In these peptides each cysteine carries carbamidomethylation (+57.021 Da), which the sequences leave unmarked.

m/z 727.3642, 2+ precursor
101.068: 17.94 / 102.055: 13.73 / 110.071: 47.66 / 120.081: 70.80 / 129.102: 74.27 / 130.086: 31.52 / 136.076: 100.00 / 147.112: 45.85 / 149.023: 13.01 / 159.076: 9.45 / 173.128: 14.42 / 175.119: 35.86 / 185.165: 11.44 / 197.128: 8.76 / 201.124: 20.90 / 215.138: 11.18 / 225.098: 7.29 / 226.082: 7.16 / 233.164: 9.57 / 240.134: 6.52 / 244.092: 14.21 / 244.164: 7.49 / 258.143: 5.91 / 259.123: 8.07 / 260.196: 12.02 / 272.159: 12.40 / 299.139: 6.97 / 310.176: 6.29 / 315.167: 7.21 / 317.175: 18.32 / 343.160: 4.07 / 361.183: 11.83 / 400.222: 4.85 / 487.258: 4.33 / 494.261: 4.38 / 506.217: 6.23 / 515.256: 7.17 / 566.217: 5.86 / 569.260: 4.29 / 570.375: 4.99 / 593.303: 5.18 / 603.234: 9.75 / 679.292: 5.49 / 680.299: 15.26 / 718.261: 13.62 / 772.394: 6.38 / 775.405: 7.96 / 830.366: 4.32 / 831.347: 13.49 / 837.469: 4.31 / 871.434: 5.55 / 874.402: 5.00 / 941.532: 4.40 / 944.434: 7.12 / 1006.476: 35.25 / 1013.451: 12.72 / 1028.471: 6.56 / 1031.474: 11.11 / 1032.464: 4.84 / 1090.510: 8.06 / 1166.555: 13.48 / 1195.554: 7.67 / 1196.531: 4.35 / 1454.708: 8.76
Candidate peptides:
1. DTDRN[Deamidated]DIISYLK (probable)
PTMs: deamidation on N5
Formula: C62H100N16O24
Bond coverage: 6 of 11
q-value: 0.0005
Protein: Cytochrome c-like protein (Q15EU2)
Residues: 93-104
Taxon: Schistosoma mansoni
Fragment matches: 129.102 (y1-H2O), 130.086 (y1-NH3), 136.076 (Y immonium), 147.112 (y1), 260.196 (y2), 603.234 (b5), 718.261 (b6), 831.347 (b7), 944.434 (b8), 1013.451 (b9-H2O)

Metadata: Taxonomy: Schistosoma mansoni. Experimental condition: material: male head; time: adult, 45 days after mouse infection; sex: male. The protease used was trypsin.